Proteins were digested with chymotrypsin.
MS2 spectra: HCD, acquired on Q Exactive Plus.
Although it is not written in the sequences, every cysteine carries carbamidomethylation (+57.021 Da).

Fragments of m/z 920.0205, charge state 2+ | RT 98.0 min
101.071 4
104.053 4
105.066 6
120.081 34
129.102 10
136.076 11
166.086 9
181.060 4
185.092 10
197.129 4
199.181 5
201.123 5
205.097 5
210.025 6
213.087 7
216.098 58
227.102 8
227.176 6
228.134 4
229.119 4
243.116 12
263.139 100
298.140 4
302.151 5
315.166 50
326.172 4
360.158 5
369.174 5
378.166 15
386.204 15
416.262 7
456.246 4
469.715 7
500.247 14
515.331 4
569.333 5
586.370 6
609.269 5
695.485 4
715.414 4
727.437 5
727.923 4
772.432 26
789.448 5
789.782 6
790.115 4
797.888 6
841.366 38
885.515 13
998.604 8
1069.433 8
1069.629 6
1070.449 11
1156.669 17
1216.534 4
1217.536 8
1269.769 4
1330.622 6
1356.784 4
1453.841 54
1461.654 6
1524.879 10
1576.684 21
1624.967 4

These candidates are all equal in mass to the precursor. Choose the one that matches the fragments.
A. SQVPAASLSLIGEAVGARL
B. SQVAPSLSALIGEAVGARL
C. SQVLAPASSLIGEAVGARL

Final answer: B, SQVAPSLSALIGEAVGARL. The b and y ions that match come to 11 for A, 15 for B and 10 for C.

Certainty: confident, 99%
Peak identities:
101.071,immonium Q
216.098,b2
228.134,internal AVG
298.140,b3-NH3
315.166,b3
369.174,b4-NH3
386.204,b4
416.262,y4
456.246,internal PSLSA
515.331,y5
569.333,internal PSLSAL
586.370,y6
715.414,y7
772.432,y8
885.515,y9
998.604,y10
1069.629,y11
1156.669,y12
1356.784,y14
1453.841,y15
1524.879,y16